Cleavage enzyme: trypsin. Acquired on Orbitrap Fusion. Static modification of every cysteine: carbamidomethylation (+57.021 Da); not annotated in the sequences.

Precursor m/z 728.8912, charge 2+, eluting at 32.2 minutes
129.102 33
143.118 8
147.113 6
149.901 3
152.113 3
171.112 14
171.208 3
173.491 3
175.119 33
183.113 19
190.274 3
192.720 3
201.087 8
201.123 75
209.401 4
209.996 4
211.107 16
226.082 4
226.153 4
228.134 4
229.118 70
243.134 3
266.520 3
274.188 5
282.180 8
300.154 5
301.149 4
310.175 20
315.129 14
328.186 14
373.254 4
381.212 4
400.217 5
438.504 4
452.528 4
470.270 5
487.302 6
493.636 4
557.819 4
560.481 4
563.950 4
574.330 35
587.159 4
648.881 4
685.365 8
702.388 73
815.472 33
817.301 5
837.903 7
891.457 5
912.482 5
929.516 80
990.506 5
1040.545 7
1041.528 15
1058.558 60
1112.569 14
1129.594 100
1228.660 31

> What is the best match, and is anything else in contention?
EVVAENLQSNVVR (99%)

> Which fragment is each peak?
143.12,VA-CO internal
171.11,VA internal
175.12,y1
201.09,AE internal
201.12,a2
211.11,b2-H2O
228.13,NL internal
229.12,b2
274.19,y2
300.15,VAE internal
301.15,SNV internal
310.18,b3-H2O
315.13,AEN internal
328.19,b3
373.25,y3
381.21,b4-H2O
400.22,SNVV internal
470.27,y4-NH3
487.30,y4
574.33,y5
685.37,y6-NH3
702.39,y6
815.47,y7
912.48,y8-NH3
929.52,y8
1040.55,y9-H2O
1041.53,y9-NH3
1058.56,y9
1112.57,y10-NH3
1129.59,y10
1228.66,y11